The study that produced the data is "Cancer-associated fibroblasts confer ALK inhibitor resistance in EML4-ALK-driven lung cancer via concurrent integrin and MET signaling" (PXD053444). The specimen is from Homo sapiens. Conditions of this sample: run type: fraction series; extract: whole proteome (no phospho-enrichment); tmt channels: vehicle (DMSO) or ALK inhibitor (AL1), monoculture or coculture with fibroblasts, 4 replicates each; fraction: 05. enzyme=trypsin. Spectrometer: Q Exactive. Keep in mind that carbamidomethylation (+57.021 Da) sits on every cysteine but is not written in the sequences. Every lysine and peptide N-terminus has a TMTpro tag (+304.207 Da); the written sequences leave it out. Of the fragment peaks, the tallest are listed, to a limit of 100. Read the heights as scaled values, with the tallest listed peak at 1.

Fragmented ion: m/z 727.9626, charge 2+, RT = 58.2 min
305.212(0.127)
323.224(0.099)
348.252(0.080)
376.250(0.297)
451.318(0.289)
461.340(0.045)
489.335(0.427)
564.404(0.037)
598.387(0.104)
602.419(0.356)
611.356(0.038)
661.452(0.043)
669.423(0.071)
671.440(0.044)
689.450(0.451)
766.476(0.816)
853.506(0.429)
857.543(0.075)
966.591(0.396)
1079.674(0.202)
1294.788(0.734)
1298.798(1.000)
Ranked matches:
1. AILSPAFK: confident
Modified residues: only the fixed ones | Chemical formula: C57[13C]14H117N11[15N]4O16 | Theoretical neutral mass: 1453.9154 Da | Error: -3.3 ppm | Bonds covered: 7 of 7 | Termini: one end was not made by the enzyme | Order taken from the database: none
Fragment ions:
305.21  tag ion
348.25  a1
376.25  b1
451.32  y1
461.34  a2
489.34  b2
598.39  y2
602.42  b3
661.45  a4
669.42  y3
671.44  b4-H2O
689.45  b4
766.48  y4
853.51  y5
857.54  b6
966.59  y6
1079.67  y7